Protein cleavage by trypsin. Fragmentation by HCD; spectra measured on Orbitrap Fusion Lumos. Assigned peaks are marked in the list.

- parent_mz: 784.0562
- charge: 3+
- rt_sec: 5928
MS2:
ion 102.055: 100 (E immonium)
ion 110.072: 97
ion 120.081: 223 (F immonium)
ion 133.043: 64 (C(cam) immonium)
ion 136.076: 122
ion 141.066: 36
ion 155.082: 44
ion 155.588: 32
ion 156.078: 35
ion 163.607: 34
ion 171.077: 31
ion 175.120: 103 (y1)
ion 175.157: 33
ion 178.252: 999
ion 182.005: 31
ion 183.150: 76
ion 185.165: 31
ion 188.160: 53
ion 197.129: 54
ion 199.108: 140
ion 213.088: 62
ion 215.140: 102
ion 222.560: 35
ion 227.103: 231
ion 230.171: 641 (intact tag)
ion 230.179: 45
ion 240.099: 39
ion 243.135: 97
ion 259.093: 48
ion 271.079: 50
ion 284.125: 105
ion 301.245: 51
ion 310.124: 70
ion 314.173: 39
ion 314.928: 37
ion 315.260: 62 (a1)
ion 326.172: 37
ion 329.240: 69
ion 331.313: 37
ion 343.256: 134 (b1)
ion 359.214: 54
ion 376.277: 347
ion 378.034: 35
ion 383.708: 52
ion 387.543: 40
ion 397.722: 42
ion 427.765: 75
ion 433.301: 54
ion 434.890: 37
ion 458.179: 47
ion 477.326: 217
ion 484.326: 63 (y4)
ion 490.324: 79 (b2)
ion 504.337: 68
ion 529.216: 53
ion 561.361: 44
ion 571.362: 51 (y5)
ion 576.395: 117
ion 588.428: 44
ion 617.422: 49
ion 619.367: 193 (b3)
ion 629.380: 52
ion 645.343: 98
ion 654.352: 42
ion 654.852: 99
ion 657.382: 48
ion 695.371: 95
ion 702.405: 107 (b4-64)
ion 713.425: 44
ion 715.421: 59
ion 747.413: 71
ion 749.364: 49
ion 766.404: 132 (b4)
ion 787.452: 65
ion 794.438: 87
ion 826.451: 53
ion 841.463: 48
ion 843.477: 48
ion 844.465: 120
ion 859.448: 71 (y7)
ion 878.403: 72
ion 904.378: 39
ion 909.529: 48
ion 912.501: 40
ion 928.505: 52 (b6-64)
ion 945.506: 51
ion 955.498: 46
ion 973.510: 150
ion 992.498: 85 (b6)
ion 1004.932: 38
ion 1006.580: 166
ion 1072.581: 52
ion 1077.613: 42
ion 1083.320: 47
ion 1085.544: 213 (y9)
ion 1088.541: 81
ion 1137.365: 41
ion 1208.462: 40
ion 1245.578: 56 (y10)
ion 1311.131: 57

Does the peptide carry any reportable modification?
Yes. Modification entry: a TMT 6/10/11-plex tag on the N-terminus, oxidation on M4, carbamidomethylation on C8 and carbamidomethylation on C11.

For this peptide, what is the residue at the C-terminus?
The residue is arginine (R).

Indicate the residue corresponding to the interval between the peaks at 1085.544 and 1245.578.
Gap 160.034: cysteine (C) with carbamidomethylation, residue mass 160.031.

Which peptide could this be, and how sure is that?
[+229.1629]-IFEM[+15.9949]PELC[+57.0215]PEC[+57.0215]QSPVIR - very high

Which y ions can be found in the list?
y1, y4, y5, y7, y9 and y10.

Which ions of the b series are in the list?
b1, b2, b3, b4 and b6.

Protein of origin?
DNA ligase (ligA, B8FP44), residues 395 to 411.

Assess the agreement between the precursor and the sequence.
Against the calculated m/z of 784.0529, the error is +4.2 ppm.